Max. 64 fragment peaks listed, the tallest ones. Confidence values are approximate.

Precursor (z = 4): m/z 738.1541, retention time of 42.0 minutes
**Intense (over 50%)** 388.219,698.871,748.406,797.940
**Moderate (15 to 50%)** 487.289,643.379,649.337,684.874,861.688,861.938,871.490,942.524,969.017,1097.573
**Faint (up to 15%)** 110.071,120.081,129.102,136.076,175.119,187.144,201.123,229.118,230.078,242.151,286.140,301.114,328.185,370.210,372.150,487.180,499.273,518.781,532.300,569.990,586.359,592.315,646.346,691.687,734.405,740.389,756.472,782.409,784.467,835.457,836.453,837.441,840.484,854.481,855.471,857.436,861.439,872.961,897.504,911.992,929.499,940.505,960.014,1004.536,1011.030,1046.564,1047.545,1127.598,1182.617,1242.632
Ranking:
- TRVSQVIHDFNVVVIDGGAADLGVVPGSK | 99%
Modifications: none | Monoisotopic mass: 2948.5720 Da | Matched intensity: 80% | Backbone bonds with an ion: 18 of 28 | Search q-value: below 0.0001 | Protein: Uncharacterized protein (Amuc_1229, B2URG9) | Neutral mass: 2948.587 Da | Stretches of unproven order: T1-I7, H8-D9, P26-K29
Labelled peaks: 110.071 is Imm-H | 120.081 is Imm-F | 129.102 is y1-H2O+ | 201.123 is internal-ID-CO | 229.118 is internal-ID | 230.078 is internal-DGG | 286.140 is internal-IDG | 301.114 is internal-DGGA | 328.185 is internal-VID | 370.210 is y4-H2O+ | 388.219 is y4+ | 487.289 is y5+ | 499.273 is b13+++ | 518.781 is b9++ | 532.300 is b14+++ | 569.990 is b15+++ | 586.359 is y6+ | 592.315 is b10++ | 643.379 is y7+ | 646.346 is b18+++ | 649.337 is b11++ | 698.871 is b12++ | 748.406 is b13++ | 756.472 is a7+ | 784.467 is b7+ | 797.940 is b14++ | 854.481 is b15++ | 871.490 is y9+ | 911.992 is b16++ | 940.505 is b17++ | 942.524 is y10+ | 960.014 is b18-H2O++ | 969.017 is b18++ | 1004.536 is b19++ | 1097.573 is b21++ | 1127.598 is y13+ | 1182.617 is b23++ | 1242.632 is y14+

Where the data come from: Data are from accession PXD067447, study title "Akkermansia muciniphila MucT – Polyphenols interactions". Biological source: Akkermansia muciniphila ATCC BAA-835. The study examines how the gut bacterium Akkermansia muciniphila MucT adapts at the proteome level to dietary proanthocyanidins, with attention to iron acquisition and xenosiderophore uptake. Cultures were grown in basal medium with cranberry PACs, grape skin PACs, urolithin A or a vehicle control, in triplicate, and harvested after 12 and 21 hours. Sample conditions: strain: MucT (ATCC BAA-835); material: cells; medium: basal medium; treatment: vehicle control; time: 12 h. The proteins underwent trypsin digestion. MS2 spectra: HCD, acquired on Orbitrap Exploris 480.